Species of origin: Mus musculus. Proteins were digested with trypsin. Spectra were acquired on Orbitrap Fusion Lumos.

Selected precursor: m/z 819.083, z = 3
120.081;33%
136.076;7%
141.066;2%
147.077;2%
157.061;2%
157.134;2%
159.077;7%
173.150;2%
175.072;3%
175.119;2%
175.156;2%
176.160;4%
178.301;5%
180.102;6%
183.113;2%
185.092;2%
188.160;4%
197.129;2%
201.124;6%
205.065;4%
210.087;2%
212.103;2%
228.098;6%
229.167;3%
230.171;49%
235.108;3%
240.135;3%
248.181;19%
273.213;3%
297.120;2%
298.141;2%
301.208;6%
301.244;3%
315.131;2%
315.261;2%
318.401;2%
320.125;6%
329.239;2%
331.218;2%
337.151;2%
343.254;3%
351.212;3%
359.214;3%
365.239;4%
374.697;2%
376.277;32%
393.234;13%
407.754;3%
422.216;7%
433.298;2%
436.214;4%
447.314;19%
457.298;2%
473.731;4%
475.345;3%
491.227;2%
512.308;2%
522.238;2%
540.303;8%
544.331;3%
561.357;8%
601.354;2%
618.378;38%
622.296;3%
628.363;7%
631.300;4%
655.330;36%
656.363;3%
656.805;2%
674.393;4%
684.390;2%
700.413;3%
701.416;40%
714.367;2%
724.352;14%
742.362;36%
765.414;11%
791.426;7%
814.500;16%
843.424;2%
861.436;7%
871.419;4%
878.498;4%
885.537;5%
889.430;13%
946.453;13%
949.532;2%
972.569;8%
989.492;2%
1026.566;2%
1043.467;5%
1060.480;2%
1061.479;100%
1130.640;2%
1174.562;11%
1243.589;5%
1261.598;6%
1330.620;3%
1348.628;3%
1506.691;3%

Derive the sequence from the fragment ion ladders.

The neutral mass calculated from the precursor m/z 819.083 and charge 3+ is 2454.227 Da.

y ladder, read from the C-terminal end, beginning with water plus a proton (19.018):
y1 376.277: +357.259 = K(+229.16)
y2 447.314: +71.037 = A
y3 561.357: +114.043 = N
y4 618.378: +57.021 = G
y5 765.414: +147.036 = M(+15.99)
y6 878.498: +113.084 = L/I
y7 949.532: +71.034 = A
Remaining mass between the last y ion and MH+: 1505.70 = a gap, left open

Stepping through the b ions from the N-terminus, beginning from a proton (1.007):
b1 393.234: +392.227 = Y with the terminal +229.16
b2 540.303: +147.069 = F
b3 655.330: +115.027 = D
b4 742.362: +87.032 = S
b5 889.430: +147.068 = F
b6 946.453: +57.023 = G
b7 1061.479: +115.026 = D
b8 1174.562: +113.083 = L/I
b9 1261.598: +87.036 = S
b10 1348.628: +87.030 = S
b12 1506.691: +158.063 = a gap, perhaps A + S, or G + T

These steps get as far as (tmt)-YFDSFGDLSS(158.063 Da)ALM(ox)GNAK(tmt), leaving the gaps open. L is written for L/I.

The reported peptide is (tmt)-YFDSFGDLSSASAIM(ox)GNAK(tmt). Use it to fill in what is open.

AS accounts for the 158.063 gap (calc. 158.069).
Whole peptide: calculated 2454.214 Da, measured 2454.227.

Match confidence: 99%
What each peak is:
mz,ion
376.277,y1
447.314,y2
561.357,y3
618.378,y4
765.414,y5
878.498,y6
949.532,y7
393.234,b1
540.303,b2
655.330,b3
742.362,b4
889.430,b5
946.453,b6
1061.479,b7
1174.562,b8
1261.598,b9
1348.628,b10
1506.691,b12
544.331,y3-17
601.354,y4-17
701.416,y5-64
374.697,y5-17^2
814.500,y6-64
885.537,y7-64
972.569,y8-64
1130.640,y10-64
724.352,b4-18
871.419,b5-18
1043.467,b7-18
1243.589,b9-18
1330.620,b10-18
365.239,a1
512.308,a2
714.367,a4
861.436,a5
141.066,int(SA-18)
147.077,int(SS-28)
157.061,int(SS-18)
159.077,int(SA)
175.072,int(SS)
183.113,int(LS-18)
201.124,int(LS)
205.065,int(M(ox)G)
235.108,int(SF)
320.125,int(FGD)
120.081,Imm-F
136.076,Imm-Y
230.171,intact tag